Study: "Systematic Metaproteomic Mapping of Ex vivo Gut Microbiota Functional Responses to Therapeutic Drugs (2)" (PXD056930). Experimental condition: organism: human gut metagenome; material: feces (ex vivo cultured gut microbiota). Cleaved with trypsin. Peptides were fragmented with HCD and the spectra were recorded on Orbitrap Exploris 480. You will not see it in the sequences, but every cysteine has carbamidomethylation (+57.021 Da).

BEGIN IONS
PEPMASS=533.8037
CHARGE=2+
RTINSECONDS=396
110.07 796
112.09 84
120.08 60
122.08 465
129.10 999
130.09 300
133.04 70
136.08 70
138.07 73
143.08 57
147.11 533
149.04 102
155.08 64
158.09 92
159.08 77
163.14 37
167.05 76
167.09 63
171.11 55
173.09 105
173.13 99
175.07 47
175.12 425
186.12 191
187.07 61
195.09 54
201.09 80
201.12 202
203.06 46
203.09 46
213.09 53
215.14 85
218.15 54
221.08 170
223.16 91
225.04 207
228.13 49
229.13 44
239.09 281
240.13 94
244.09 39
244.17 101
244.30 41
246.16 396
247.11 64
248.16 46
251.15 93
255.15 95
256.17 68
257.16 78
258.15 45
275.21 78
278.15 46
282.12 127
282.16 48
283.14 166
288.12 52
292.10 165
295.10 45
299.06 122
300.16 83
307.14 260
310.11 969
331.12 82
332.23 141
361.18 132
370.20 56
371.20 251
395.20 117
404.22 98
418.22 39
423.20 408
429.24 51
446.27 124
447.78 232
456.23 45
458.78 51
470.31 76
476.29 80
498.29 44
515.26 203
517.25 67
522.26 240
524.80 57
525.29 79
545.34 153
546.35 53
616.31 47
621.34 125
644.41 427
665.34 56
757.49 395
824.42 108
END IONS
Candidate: DGHLVVNGKK
Match confidence: 99%
Next best: -
Mods: none | Formula: C46H79N15O14 | Monoisotopic mass: 1065.5931 Da | Bond coverage: 9 of 9 | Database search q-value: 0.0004
Assigned peaks:
ion	m/z
Imm-H	110.07
y(1)-H2O	129.10
y(1)-NH3	130.09
y(1)	147.11
y(2)	275.21
a(3)	282.12
b(3)-H2O	292.10
int(NGK)	300.16
b(3)	310.11
y(3)	332.23
a(4)	395.20
b(4)	423.20
y(4)-NH3	429.24
y(4)	446.27
y(8)++	447.78
y(9)++	476.29
b(5)	522.26
prec-H2O++	524.80
prec-NH3++	525.29
y(5)	545.34
b(6)	621.34
y(6)	644.41
y(7)	757.49